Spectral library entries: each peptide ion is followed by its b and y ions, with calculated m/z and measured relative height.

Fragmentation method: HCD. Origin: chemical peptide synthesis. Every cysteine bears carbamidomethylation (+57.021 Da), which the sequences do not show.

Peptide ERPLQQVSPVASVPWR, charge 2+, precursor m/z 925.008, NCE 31
175.119 53 y1
286.151 63 b2
458.251 48 y3
644.352 7 y5
782.436 9 y14^2+
851.473 9 b7
860.486 100 y15^2+
911.510 32 y8
938.505 10 b8
998.542 37 y9
1097.610 23 y10
1225.669 12 y11
1292.696 9 b12
1391.764 43 b13
1563.864 32 y14

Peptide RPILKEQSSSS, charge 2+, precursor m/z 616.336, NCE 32
106.050 6 y1
193.082 32 y2
254.161 14 b2
280.114 7 y3
367.146 7 y4
367.245 41 b3
369.237 6 b6^2+
433.266 25 b7^2+
476.782 43 b8^2+
480.329 100 b4
495.205 7 y5
520.298 41 b9^2+
538.285 3 y10^2+
563.814 35 b10^2+
608.424 50 b5
624.247 3 y6
737.467 48 b6
752.342 13 y7
865.525 39 b7
952.557 17 b8
1039.589 8 b9
1075.563 8 y10

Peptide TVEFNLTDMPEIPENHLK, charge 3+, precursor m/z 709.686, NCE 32
147.113 3 y1
201.123 36 b2
260.197 3 y2
330.166 18 b3
369.201 19 y6^2+
397.256 6 y3
425.743 1 y7^2+
477.234 1 b4
511.299 7 y4
538.790 16 y9^2+
591.277 21 b5
604.311 3 y10^2+
640.341 4 y5
704.361 6 b6
712.348 2 y12^2+
737.394 100 y6
850.478 17 y7
920.436 9 b8
979.521 10 y8
1051.476 3 b9
1076.573 56 y9
1207.614 5 y10
1277.572 2 b11
1322.641 9 y11
1423.689 8 y12

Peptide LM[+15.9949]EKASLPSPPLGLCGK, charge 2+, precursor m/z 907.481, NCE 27
204.134 3 y2
261.127 12 b2
364.165 10 y3
390.169 10 b3
477.249 6 y4
518.264 8 b4
534.270 11 y5
589.301 12 b5
676.333 12 b6
712.900 4 y14^2+
744.407 5 y7
777.421 5 y15^2+
789.417 38 b7
841.460 47 y8
928.492 6 y9
973.502 6 b9
1025.545 100 y10
1138.629 14 y11
1225.661 20 y12
1296.698 19 y13
1450.797 3 b14

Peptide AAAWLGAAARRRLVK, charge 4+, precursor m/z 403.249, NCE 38
143.081 43 b2
147.113 58 y1
214.119 3 b3
246.181 6 y2
359.265 2 y3
366.572 3 y10^3+
404.267 9 y11^3+
466.293 5 y12^3+
515.366 7 y4
520.844 19 y9^2+
549.354 86 y10^2+
605.896 100 y11^2+
698.936 12 y12^2+
734.455 3 y13^2+

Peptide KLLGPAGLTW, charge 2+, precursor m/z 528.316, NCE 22
205.097 70 y1
242.186 4 b2
306.145 56 y2
355.270 16 b3
375.747 2 b8^2+
412.292 5 b4
419.229 2 y3
426.271 12 b9^2+
476.250 3 y4
547.287 1 y5
580.382 7 b6
637.403 5 b7
644.340 5 y6
701.362 21 y7
750.487 62 b8
814.446 8 y8
851.535 100 b9
927.530 1 y9

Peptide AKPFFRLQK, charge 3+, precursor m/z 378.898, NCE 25
147.113 4 y1
200.139 7 b2
275.171 1 y2
297.192 1 b3
346.216 1 y5^2+
374.219 1 b6^2+
388.255 1 y3
419.750 3 y6^2+
444.261 1 b4
468.277 100 y7^2+
532.324 1 y8^2+
544.357 1 y4
691.425 12 y5
838.493 10 y6
935.546 1 y7

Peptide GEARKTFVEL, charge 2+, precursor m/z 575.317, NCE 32
132.102 29 y1
187.071 30 b2
258.108 3 b3
261.145 19 y2
322.180 5 b6^2+
360.213 5 y3
395.714 24 b7^2+
414.210 15 b4
445.248 48 b8^2+
482.285 28 y8^2+
509.769 59 b9^2+
542.305 19 b5
608.329 3 y5
643.352 25 b6
790.421 70 b7
889.489 100 b8
963.562 7 y8
1018.532 26 b9

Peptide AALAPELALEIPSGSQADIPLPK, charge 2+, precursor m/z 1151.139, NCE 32
143.081 3 b2
147.113 2 y1
244.166 40 y2
256.166 39 b3
327.203 17 b4
357.250 1 y3
424.255 1 b5
454.302 56 y4
553.298 16 b6
567.386 24 y5
605.327 1 y12^2+
666.382 21 b7
682.413 8 y6
737.419 20 b8
753.451 6 y7
850.503 9 b9
881.509 2 y8
968.541 3 y9
979.546 16 b10
988.041 2 y19^2+
1025.563 3 y10
1092.630 3 b11
1112.595 5 y11
1209.647 100 y12
1322.731 21 y13
1451.774 14 y14
1564.858 10 y15
1635.895 7 y16
1748.979 1 y17
1975.075 1 y19

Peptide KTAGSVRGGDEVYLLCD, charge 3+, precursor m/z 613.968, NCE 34
134.045 31 y1
294.075 100 y2
407.159 9 y3
465.244 7 b10^2+
529.765 24 b11^2+
579.299 63 b12^2+
660.831 92 b13^2+
717.373 53 b14^2+
929.480 9 b10
1058.522 10 b11
1157.591 14 b12
1320.654 8 b13